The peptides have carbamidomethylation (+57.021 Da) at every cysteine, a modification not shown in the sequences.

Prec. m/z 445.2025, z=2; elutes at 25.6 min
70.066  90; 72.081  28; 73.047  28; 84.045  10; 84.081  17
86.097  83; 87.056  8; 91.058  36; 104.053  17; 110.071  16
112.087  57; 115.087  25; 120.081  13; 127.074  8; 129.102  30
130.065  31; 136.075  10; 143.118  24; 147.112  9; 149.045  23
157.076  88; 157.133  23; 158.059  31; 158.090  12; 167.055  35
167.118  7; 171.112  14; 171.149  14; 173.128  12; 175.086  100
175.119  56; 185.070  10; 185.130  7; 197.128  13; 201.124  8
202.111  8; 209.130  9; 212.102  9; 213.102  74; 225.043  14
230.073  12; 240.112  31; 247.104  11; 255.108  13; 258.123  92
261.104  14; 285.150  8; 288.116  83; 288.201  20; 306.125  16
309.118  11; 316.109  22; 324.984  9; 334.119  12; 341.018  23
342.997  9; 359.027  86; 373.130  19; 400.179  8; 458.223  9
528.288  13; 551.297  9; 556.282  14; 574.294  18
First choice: unassigned

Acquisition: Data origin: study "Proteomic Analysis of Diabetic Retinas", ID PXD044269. Taxon: Mus musculus. Sample conditions: strain: C57BL/6J; material: retina; extract: global proteome (no glycan enrichment). Digested with trypsin. MS2 spectra: HCD, acquired on LTQ Orbitrap Velos.